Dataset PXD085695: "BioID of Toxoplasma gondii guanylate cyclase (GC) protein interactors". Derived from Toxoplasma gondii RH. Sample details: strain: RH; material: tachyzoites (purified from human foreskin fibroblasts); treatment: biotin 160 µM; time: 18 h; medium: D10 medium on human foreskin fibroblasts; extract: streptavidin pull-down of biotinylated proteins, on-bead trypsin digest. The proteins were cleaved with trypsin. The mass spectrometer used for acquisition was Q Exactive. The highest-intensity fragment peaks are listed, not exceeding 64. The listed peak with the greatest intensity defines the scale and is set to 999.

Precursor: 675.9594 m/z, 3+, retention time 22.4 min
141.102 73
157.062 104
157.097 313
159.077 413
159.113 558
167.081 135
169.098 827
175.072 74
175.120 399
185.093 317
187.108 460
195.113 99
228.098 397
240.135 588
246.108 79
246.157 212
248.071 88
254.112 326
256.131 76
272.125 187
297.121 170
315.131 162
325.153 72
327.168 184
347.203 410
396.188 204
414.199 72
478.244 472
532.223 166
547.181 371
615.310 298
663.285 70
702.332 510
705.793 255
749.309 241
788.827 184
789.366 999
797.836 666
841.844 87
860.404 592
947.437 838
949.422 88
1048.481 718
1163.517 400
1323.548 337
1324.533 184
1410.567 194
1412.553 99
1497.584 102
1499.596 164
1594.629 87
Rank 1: VSASSPSSC[Carbamidomethyl]DTSASSHMTAR, almost certain, 99%
PTMs: carbamidomethylation on C9; Molecular formula: C77H128N26O34S2; Calculated monoisotopic mass: 2024.8528 Da; Precursor error: +1.8 ppm; Backbone bonds with an ion: 16 of 19; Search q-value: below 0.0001
Matched peaks: [(789.366, "y7"), (947.437, "y9"), (169.098, "b2-H2O"), (1048.481, "y10"), (797.836, "y15^2+"), (860.404, "y8"), (240.135, "b3-H2O"), (159.113, "a2"), (702.332, "y6"), (478.244, "y4"), (187.108, "b2"), (159.077, "int SA"), (347.203, "y3"), (1163.517, "y11"), (175.120, "y1"), (228.098, "int SAS-H2O"), (547.181, "int PSSC[Carbamidomethyl]D"), (1323.548, "y12"), (254.112, "int SSP-H2O"), (185.093, "int SP"), (157.097, "int SP-CO"), (615.310, "y5"), (705.793, "y13^2+"), (749.309, "y14^2+"), (246.157, "y2"), (1410.567, "y13"), (272.125, "int SSP"), (327.168, "b4-H2O"), (1324.533, "b14"), (788.827, "y15-H2O^2+"), (167.081, "int SP-H2O"), (157.062, "int SS-H2O"), (1497.584, "y14"), (248.071, "int SC[Carbamidomethyl]"), (246.108, "int SAS"), (175.072, "int SS"), (414.199, "b5-H2O")]